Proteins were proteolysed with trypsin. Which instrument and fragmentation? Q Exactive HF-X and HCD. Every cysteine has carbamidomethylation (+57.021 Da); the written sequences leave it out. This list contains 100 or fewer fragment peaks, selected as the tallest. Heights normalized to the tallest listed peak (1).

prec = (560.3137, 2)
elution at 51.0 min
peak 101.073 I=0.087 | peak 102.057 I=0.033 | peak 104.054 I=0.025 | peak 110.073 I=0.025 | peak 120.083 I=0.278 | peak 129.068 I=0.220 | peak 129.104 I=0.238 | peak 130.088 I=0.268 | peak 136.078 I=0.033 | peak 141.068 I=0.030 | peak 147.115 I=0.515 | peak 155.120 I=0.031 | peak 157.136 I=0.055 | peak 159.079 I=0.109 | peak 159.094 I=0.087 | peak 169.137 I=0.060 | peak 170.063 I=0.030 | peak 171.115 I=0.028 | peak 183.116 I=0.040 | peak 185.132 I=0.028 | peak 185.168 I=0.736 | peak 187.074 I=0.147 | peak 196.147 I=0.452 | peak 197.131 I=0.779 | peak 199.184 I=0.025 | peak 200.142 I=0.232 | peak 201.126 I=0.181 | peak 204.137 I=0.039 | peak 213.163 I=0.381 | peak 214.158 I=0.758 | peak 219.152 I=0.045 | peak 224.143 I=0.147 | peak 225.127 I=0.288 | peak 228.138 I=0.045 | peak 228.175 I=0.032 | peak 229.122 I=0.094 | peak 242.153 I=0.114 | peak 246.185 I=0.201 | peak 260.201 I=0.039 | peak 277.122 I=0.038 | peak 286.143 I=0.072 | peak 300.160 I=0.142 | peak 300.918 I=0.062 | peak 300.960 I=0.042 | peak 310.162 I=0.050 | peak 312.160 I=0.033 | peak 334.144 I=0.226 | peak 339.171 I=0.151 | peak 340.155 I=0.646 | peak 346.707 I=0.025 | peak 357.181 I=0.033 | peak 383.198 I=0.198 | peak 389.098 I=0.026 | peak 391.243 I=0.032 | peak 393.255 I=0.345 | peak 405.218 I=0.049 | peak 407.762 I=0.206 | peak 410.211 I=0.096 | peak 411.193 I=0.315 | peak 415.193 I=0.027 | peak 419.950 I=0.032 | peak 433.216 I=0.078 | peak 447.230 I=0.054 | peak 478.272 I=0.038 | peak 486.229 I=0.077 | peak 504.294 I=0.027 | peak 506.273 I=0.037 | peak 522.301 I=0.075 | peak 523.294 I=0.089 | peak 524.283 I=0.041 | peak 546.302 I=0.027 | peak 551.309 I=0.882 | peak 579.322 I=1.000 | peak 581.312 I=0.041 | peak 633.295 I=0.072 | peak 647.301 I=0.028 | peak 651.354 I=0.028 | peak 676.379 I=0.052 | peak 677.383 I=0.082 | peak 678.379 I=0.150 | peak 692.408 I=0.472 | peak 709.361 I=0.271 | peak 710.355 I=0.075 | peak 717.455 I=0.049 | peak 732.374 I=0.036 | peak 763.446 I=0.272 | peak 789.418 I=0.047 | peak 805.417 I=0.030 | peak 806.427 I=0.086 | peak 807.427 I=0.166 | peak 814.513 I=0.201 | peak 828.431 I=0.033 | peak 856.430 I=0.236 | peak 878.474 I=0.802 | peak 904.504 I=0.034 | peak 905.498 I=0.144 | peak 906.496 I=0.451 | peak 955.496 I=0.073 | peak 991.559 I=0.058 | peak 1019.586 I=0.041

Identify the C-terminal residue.
K (lysine).

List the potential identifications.
QIDALGEFVK
Match probability: 0.99

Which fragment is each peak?
147.115 is y1 +K, 246.185 is y2 +V, 393.255 is y3 +F, 522.301 is y4 +E, 579.322 is y5 +G, 692.408 is y6 +L, 346.707 is y6^2, 763.446 is y7 +A, 878.474 is y8 +D, 991.559 is y9 +I, 242.153 is b2 +QI, 357.181 is b3 +D, 129.104 is y1-18, 130.088 is y1-17, 228.175 is y2-18, 504.294 is y4-18, 224.143 is b2-18, 225.127 is b2-17, 339.171 is b3-18, 340.155 is b3-17, 410.211 is b4-18, 411.193 is b4-17, 523.294 is b5-18, 524.283 is b5-17, 709.361 is b7-18, 856.430 is b8-18, 955.496 is b9-18, 101.073 is a1, 214.158 is a2, 551.309 is p-18^2, 157.136 is internal-AL-28, 159.079 is internal-DA-28, 171.115 is internal-LG, 185.132 is internal-AL, 187.074 is internal-DA, 201.126 is internal-ID-28, 229.122 is internal-ID, 277.122 is internal-EF, 300.160 is internal-IDA, 334.144 is internal-GEF, 433.216 is internal-GEFV, 447.230 is internal-LGEF, 102.057 is imm(E), 120.083 is imm(F)

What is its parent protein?
Aspartate--tRNA ligase (aspS, A0A1D2K775, Brochothrix thermosphacta), residues 339 to 348.

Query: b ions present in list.
b2 and b3.